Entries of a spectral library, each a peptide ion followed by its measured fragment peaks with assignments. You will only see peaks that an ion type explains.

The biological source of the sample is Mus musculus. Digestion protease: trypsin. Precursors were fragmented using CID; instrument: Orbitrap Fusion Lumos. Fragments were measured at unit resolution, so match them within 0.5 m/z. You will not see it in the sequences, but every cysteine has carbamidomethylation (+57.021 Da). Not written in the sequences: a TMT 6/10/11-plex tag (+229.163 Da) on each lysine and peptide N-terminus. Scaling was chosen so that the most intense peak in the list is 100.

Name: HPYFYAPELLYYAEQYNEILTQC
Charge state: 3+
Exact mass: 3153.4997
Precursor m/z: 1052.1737
m/z	Relative	label
407.94	16	y3
469.19	22	b5(2+)
504.61	14	b6(2+)
617.63	33	b8(2+)
627.23	21	b3
674.43	100	b9(2+)
730.79	77	b10(2+)
812.34	49	b11(2+)
893.72	41	b12(2+)
929.38	60	b13(2+)
1040.36	17	y8
1058.43	15	b15(2+)
1139.60	14	b16(2+)
1318.03	49	b19(2+)
1368.44	19	y11
1369.28	17	y11 13C
1424.99	32	b21(2+)
1488.77	25	b22(2+)
1808.01	14	y14
Probability: 99%

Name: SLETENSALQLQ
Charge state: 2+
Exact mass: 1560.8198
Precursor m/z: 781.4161
m/z	Relative	label
260.14	14	y2
388.10	20	y3
430.10	16	b2
501.15	15	y4
531.33	22	a3
572.29	57	y5
573.46	15	y5 13C
659.34	13	y6
772.36	100	precursor-H2O(2+)
902.08	15	y8
903.29	17	b6
972.21	70	b7-H2O
1061.35	45	b8
1302.38	64	b10
1415.38	17	b11
Probability: 99%